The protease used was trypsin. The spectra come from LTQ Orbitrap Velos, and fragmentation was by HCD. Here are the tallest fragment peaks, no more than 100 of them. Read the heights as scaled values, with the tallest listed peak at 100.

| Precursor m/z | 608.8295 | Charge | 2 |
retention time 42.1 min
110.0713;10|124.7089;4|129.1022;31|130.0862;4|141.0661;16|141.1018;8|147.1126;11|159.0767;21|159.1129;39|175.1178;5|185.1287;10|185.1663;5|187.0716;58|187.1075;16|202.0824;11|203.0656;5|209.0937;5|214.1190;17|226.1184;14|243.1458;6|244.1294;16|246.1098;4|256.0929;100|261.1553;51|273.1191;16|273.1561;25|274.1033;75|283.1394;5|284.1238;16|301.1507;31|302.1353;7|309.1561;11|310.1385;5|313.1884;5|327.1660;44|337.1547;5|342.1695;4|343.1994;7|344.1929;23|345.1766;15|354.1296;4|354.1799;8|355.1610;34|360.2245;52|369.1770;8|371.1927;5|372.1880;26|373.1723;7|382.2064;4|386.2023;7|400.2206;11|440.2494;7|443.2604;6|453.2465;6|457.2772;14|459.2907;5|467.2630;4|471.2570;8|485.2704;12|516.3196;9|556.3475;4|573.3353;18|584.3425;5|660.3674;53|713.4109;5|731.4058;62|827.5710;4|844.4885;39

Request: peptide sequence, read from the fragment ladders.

Precursor record: m/z 608.8295 | charge 2+ | neutral mass 1215.644 Da.

y series read C-terminus first; origin at water plus a proton (19.018):
y1 147.1126: +128.0948 = K
y2 261.1553: +114.0427 = N
y3 360.2245: +99.0692 = V
y4 459.2907: +99.0662 = V
y 573.3353: +114.0446 = a mass that would fit N, or G + G
y 660.3674: +87.0321 = S
y 731.4058: +71.0384 = A
y 844.4885: +113.0827 = L/I
Gap between the last y ion and the whole peptide (MH+): 372.16 = a mass that would fit W + W

b fragments, read from the N-terminus, starting with one proton (1.007):
b 187.0716: +186.0643 = a gap consistent with W, or A + D, or E + G
b 274.1033: +87.0317 = S
b 373.1723: +99.0690 = V

So far the sequence reads <gap 186.0643>SVLAS<gap 114.0446>VVNK, with masses in place of the unread parts. Read L as L or I.

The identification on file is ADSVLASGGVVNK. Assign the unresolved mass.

AD weighs 186.064, for the gap of 186.0643.
GG weighs 114.043, for the gap of 114.0446.
Calculated mass 1215.646 Da; observed 1215.644 Da.

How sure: 99%
Fragment annotation: y1-H2O at 129.10; y1-NH3 at 130.09; y1 at 147.11; a2 at 159.08; SV-CO internal at 159.11; LA internal at 185.13; b2 at 187.07; SV internal at 187.11; SGG internal at 202.08; DS internal at 203.07; VN internal at 214.12; y2-H2O at 243.15; y2-NH3 at 244.13; a3 at 246.11; b3-H2O at 256.09; y2 at 261.16; ASGG internal at 273.12; b3 at 274.10; DSV-H2O internal at 284.12; SGGV internal at 301.15; DSV internal at 302.14; VVN internal at 313.19; y3-NH3 at 343.20; a4 at 345.18; b4-H2O at 355.16; y3 at 360.22; b4 at 373.17; y4 at 459.29; y6 at 573.34; y7 at 660.37; y8 at 731.41; y9 at 844.49